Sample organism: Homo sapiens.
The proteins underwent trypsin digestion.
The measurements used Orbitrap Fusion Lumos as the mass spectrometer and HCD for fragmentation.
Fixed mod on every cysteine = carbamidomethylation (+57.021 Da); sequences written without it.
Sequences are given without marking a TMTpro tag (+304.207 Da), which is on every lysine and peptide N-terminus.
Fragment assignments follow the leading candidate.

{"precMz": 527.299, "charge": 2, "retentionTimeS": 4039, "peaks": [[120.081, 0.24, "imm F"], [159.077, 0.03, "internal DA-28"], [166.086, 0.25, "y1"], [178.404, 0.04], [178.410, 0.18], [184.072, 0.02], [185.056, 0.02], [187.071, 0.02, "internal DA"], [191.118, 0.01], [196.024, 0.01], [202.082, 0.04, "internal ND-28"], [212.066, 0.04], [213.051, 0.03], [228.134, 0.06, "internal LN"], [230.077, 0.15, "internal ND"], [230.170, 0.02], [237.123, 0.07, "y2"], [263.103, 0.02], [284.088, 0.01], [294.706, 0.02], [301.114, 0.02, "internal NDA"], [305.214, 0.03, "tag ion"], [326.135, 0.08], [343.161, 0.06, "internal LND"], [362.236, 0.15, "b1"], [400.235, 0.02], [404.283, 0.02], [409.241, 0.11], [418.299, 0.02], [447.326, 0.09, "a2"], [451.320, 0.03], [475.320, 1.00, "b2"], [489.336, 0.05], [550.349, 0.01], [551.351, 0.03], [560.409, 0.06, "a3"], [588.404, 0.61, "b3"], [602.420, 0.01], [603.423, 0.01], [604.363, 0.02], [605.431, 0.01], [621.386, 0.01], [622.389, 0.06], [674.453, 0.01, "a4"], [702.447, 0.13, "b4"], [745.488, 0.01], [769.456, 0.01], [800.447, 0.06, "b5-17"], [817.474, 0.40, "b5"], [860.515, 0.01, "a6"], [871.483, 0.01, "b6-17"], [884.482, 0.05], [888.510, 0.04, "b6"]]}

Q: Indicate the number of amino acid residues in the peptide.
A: 7 residues in total.

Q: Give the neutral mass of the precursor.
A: Subtract 1.00728 from the m/z and multiply the result by 2: 1052.583 Da.

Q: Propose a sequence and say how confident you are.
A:
  GLLNDAF 99%

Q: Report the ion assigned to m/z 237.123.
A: Assignment for m/z 237.123: y2, i.e. the last 2 residues (AF), charge 1+.